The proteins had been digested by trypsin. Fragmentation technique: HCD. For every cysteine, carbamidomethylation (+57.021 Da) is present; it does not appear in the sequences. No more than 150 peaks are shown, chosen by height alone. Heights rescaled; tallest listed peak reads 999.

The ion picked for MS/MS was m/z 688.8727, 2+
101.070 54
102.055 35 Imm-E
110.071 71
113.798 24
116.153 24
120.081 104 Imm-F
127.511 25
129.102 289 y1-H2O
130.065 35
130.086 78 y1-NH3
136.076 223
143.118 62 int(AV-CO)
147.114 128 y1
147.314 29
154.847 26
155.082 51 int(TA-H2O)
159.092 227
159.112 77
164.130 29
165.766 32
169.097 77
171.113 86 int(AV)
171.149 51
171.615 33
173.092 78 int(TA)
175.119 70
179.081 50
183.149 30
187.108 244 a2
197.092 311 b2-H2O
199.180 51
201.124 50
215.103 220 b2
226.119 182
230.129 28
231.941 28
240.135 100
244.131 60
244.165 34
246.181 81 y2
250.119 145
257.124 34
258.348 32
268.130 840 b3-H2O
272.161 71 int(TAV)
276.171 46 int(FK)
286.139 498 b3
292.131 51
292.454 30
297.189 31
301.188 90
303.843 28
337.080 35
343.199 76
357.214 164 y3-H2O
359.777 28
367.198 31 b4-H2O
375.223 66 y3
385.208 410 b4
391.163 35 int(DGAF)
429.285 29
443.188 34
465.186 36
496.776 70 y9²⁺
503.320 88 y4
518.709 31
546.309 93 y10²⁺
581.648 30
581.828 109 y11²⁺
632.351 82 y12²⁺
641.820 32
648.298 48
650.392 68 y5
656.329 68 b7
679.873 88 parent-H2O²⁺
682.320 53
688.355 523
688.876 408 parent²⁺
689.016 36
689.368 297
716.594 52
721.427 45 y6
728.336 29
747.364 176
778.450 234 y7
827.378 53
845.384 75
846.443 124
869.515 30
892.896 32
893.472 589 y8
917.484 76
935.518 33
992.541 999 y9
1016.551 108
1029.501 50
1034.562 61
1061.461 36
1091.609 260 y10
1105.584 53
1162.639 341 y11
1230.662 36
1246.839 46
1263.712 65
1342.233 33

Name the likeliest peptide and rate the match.
[+42.0106]-ATAVVDGAFKEVK
Conf.: confident

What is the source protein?
Peroxiredoxin-2 (PRDX2, P32119), residues 17 to 29.